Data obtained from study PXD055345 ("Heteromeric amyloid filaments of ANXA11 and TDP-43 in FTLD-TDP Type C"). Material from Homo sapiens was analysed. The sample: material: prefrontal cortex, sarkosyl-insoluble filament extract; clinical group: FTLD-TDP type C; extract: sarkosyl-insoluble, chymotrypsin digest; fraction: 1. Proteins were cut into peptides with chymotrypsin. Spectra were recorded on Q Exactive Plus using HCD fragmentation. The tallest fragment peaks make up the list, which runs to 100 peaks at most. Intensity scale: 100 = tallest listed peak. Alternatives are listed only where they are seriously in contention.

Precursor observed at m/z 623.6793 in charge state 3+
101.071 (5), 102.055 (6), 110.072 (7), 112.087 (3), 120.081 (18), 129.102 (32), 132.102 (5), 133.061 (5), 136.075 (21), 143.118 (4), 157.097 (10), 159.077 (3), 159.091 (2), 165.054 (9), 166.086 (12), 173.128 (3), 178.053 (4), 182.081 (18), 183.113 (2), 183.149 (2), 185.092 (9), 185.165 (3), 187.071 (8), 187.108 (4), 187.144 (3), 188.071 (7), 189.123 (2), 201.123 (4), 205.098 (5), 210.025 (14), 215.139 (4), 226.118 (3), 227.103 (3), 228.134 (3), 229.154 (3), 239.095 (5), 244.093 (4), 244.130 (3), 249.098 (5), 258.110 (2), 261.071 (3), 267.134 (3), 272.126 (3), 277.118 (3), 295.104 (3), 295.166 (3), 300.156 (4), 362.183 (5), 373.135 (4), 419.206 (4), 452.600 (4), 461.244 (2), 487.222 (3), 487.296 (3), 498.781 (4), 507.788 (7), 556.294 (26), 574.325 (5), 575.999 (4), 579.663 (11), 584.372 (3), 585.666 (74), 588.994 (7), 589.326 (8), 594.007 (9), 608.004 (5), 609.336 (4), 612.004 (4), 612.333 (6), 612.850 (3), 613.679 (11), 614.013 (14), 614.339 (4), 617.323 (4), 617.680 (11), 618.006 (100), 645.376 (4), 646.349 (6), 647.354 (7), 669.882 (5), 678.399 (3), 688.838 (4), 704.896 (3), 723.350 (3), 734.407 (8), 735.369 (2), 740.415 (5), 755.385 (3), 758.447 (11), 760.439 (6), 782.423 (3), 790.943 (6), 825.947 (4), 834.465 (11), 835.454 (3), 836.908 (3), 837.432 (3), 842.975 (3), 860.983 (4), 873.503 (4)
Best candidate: SPSLEARVRDIAIATRN
Assignment confidence: confident, 99%
Next best: -
Mods: none | Chemical formula: C78H137N27O26 | Monoisotopic mass: 1868.0228 Da | Precursor error: -3.6 ppm | Bond coverage: 11 of 16 | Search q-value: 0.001 | Measured neutral mass: 1868.016 Da | Stretches of unproven order: S1-P2, L4-E5, A6-R9
Explained peaks:
- p-NH3+++, 618.006
- b(10)++, 556.294
- y(15)-NH3++, 834.465
- p-H2O+++, 617.680
- y(7)+, 758.447
- a(2)+, 157.097
- b(2)+, 185.092
- y(13)-NH3++, 734.407
- b(15)++, 790.943
- imm(E), 102.055
- y(12)-NH3++, 669.882
- b(14)++, 740.415
- y(1)+, 133.061
- y(5)+, 574.325
- b(9)++, 498.781
- y(6)+, 645.376
- int DIA, 300.156
- b(3)+, 272.126
- y(15)++, 842.975
- b(11)++, 612.850
- a(3)+, 244.130
- y(12)++, 678.399
- b(15)-NH3++, 782.423
- imm(R-NH3), 112.087
- b(13)++, 704.896
- y(4)+, 461.244